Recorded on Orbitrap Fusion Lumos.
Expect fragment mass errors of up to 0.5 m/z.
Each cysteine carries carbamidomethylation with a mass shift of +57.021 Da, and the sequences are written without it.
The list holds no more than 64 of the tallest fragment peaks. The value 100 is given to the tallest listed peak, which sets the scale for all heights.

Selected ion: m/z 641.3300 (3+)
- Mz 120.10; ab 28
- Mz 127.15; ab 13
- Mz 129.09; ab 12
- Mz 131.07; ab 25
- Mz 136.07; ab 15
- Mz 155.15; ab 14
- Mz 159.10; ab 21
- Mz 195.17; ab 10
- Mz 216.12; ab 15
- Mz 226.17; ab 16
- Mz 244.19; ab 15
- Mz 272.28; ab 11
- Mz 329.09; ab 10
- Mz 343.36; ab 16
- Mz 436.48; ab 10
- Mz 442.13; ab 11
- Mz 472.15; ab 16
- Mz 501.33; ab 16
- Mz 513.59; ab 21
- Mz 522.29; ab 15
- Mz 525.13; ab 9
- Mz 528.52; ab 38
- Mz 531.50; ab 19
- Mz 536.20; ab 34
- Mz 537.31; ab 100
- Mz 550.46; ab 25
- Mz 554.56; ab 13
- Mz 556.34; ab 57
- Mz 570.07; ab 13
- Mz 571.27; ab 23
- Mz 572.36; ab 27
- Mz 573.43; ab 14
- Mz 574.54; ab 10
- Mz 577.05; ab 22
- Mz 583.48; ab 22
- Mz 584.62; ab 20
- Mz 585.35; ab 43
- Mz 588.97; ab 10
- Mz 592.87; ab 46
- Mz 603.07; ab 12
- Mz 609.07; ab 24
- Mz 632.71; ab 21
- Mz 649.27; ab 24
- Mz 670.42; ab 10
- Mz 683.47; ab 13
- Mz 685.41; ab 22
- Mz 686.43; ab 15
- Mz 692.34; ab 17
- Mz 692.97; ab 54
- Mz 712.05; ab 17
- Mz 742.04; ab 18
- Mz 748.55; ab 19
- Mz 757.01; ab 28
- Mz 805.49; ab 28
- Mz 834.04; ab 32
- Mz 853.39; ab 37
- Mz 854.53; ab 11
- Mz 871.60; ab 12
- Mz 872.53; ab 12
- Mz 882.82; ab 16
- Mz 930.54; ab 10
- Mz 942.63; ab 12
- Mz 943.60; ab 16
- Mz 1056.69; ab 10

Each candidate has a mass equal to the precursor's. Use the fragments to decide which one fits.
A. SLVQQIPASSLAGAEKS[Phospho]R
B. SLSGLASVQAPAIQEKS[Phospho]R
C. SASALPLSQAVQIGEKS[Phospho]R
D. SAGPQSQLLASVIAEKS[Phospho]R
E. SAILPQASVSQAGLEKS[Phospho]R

D, which is SAGPQSQLLASVIAEKS[Phospho]R. In terms of matched b and y ions, the counts are 3 for A, 0 for B, 3 for C, 8 for D and 5 for E.

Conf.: high, 99%
Peak assignments: a2+ 131.07; b2+ 159.10; b3+ 216.12; y2-H3PO4+ 244.19; y4-H3PO4+ 501.33; y10-H3PO4++ or b6+ 528.52; y14+++ or y15-H3PO4+++ 537.31; y16-H3PO4+++ 556.34; y5-H3PO4+ 572.36; y11-H3PO4++ 585.35; prec-H3PO4+++ 609.07; y5+ 670.42; y6-H3PO4+ 685.41; y14++ 805.49; y8-H3PO4+ 871.60